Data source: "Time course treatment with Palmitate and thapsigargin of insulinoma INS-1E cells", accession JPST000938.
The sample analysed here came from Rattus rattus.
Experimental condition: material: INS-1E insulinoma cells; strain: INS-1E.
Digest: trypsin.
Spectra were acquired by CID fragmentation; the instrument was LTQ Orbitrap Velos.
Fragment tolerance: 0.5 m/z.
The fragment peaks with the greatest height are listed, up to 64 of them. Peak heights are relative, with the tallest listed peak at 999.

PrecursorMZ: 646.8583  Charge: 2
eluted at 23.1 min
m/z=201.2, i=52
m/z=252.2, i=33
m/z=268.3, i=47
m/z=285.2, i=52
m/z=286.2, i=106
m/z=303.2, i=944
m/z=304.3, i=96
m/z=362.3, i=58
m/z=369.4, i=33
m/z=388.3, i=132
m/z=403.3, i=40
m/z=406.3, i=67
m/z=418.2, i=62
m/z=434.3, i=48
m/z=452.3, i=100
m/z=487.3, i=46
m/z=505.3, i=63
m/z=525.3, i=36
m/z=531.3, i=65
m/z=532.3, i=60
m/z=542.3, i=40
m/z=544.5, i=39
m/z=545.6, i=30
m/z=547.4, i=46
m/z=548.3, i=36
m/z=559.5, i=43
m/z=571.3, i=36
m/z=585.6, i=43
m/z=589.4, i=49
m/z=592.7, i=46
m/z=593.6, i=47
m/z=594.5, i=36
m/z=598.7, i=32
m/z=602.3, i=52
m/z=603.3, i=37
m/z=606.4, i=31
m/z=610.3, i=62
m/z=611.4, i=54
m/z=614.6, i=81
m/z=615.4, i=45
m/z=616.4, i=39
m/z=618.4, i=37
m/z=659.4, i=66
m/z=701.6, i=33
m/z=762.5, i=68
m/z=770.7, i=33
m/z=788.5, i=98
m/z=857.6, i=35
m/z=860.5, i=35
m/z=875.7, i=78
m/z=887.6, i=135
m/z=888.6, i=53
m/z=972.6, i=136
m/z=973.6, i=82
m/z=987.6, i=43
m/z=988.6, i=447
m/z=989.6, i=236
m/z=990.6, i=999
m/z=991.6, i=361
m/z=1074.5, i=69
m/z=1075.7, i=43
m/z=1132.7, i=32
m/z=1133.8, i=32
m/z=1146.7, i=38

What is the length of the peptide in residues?
8 residues.

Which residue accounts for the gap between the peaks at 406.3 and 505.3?
The observed gap, 99.0, agrees with the residue mass of valine (V), 99.1.

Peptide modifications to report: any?
Yes. Present: an iTRAQ 8-plex tag on the N-terminus.

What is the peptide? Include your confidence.
[iTRAQ8plex]-TVEQLDQR [confident, 99%]

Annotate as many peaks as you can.
y_2-H2O	285.2
y_2-NH3	286.2
y_2	303.2
b_1	406.3
y_3	418.2
b_2-H2O	487.3
b_2	505.3
y_4	531.3
a_3	606.4
y_5	659.4
b_4	762.5
y_6	788.5
b_5-H2O	857.6
b_5	875.7
y_7	887.6
y_7+i	888.6
b_6-H2O	972.6
b_6	990.6
b_6+i	991.6

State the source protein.
Probable ATP-dependent RNA helicase DDX49 (rCG_38846, A6KA65, Rattus norvegicus), residues 215 to 222 (not unique: other genes encoding it, 1).

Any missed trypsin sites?
None were missed.

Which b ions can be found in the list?
b1, b2, b4, b5 and b6.

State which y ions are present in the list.
y2, y3, y4, y5, y6 and y7.